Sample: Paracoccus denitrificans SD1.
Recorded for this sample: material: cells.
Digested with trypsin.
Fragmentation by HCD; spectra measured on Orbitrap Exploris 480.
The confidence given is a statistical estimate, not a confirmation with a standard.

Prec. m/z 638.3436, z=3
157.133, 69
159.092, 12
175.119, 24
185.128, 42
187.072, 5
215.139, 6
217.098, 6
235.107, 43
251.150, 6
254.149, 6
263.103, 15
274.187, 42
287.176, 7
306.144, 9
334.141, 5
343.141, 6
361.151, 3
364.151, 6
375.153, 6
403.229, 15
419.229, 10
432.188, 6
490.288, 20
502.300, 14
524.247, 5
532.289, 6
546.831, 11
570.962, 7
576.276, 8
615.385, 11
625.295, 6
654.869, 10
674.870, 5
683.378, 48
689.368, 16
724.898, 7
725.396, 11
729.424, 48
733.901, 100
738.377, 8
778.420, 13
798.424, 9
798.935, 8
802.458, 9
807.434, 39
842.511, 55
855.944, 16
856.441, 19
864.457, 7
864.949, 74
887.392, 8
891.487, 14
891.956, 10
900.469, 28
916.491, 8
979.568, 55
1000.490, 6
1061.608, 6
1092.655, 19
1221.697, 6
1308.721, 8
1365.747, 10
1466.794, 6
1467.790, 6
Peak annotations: 157.133 -> a2 | 175.119 -> y1 | 185.128 -> b2 | 187.072 -> int(AN(deam)) | 235.107 -> int(N(deam)F-28) | 251.150 -> int(LH) | 263.103 -> int(N(deam)F) | 274.187 -> y2 | 306.144 -> int(FTG) | 334.141 -> int(AN(deam)F) | 364.151 -> int(N(deam)FT) | 375.153 -> int(TGSE) | 403.229 -> y3 | 490.288 -> y8^2+ | 502.300 -> y4 | 546.831 -> y9^2+ | 615.385 -> y5 | 654.869 -> y11^2+ | 674.870 -> y12-17^2+ | 683.378 -> y12^2+ | 724.898 -> y13-18^2+ | 725.396 -> y13-17^2+ | 729.424 -> y6 | 733.901 -> y13^2+ | 798.424 -> y14-18^2+ | 807.434 -> y14^2+ | 842.511 -> y7 | 855.944 -> y15-18^2+ | 856.441 -> y15-17^2+ | 864.949 -> y15^2+ | 891.956 -> y16-17^2+ | 900.469 -> y16^2+ | 979.568 -> y8 | 1092.655 -> y9 | 1221.697 -> y10 | 1308.721 -> y11 | 1365.747 -> y12 | 1466.794 -> y13 | 1467.790 -> y13 iso1
Putative IDs:
* LAN(deam)FTGSELHLNIVEVR - 0.99
Modifications: deamidation on N3 | Chemical formula: C85H137N23O27 | Calculated monoisotopic mass: 1912.0054 Da | Precursor mass error: +1.9 ppm | Intensity explained: 83% | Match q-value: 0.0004 | Source protein: Small ribosomal subunit protein uS3 (rpsC, A1B033) | Residues: 91-107 | Neutral mass: 1912.009 Da